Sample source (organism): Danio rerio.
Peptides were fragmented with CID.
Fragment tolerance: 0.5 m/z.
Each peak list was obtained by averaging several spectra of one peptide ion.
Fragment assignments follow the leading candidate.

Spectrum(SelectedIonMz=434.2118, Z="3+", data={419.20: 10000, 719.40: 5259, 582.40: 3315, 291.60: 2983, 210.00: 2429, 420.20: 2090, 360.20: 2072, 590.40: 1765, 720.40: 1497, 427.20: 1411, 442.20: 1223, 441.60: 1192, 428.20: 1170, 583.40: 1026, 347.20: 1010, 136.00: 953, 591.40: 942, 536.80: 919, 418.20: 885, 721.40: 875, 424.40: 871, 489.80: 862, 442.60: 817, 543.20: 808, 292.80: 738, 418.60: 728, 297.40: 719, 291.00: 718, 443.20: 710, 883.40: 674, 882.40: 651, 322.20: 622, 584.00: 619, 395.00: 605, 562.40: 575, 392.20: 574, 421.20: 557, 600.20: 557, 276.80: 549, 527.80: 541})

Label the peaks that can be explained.
* 322.20 = y2 +FR
* 419.20 = y3 +P
* 582.40 = y4 +Y
* 536.80 = y8^2+
* 590.40 = b5
* 719.40 = b6 +E
* 360.20 = b6^2+
* 882.40 = b7 +Y
* 441.60 = b7^2+
* 347.20 = y5-H2O^2+
* 527.80 = y8-H2O^2+
* 136.00 = immonium Y
* 420.20 = y3 isotope
* 583.40 = y4 isotope
* 720.40 = b6 isotope

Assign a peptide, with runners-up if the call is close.
* IDVDFEYPFR (99%)

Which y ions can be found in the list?
y2, y3, y4 and y8.

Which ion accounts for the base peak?
mz=419.20; ion=y3; description=the last 3 residues (PFR), charge 1+

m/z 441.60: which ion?
m/z 441.60 is due to b7^2+, that is, the first 7 residues (IDVDFEY), charge 2+.